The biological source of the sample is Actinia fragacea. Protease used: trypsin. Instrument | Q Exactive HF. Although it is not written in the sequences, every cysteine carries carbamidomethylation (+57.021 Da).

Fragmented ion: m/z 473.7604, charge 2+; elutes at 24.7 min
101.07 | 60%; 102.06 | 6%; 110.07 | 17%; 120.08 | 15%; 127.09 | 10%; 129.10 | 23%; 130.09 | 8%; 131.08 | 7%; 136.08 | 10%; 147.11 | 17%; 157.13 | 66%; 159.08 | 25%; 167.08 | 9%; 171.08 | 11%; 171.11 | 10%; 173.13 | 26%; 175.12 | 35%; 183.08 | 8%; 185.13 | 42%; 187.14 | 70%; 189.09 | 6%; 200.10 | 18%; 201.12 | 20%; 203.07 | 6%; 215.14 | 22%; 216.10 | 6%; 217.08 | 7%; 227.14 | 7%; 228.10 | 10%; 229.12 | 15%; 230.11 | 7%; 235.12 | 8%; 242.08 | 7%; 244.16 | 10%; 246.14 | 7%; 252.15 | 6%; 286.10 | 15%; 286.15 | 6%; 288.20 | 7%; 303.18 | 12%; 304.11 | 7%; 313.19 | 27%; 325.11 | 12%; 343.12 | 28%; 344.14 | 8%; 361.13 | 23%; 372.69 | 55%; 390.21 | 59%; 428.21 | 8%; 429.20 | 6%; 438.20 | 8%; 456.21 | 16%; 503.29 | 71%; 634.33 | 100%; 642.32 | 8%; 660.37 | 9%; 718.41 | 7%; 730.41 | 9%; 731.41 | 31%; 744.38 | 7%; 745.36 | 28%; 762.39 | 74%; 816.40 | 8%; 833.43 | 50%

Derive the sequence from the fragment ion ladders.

Precursor at m/z 473.7604 and 2+, hence neutral mass 945.506 Da.

y series (read from the C-terminus; start 19.018, water plus a proton):
y1 175.12: +156.10 = R
y2 303.18: +128.06 = Q
y3 390.21: +87.03 = S
y4 503.29: +113.08 = L/I
y5 634.33: +131.04 = M
y6 762.39: +128.06 = Q
y7 833.43: +71.04 = A
Delta mass, final y ion to intact peptide (MH+): 113.08 = L/I

b ladder, starting at 1.007 for a proton, read from the N-terminus:
b2 185.13: +184.12 = possibly A + L/I
b3 313.19: +128.06 = Q

The matching peptide is LAQMLSQR; 945.507 Da is its calculated mass. Telling L from I takes more than these masses.

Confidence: secure
Annotated peaks: y1 at 175.12, y2 at 303.18, y3 at 390.21, y4 at 503.29, y4(2+) at 252.15, y5 at 634.33, y6 at 762.39, y7 at 833.43, b2 at 185.13, b3 at 313.19, y2-NH3 at 286.15, y6-H2O at 744.38, y6-NH3 at 745.36, y6-H2O(2+) at 372.69, y7-NH3 at 816.40, a2 at 157.13, LS-CO internal at 173.13, AQ internal at 200.10, LS internal at 201.12, SQ internal at 216.10, Q immonium at 101.07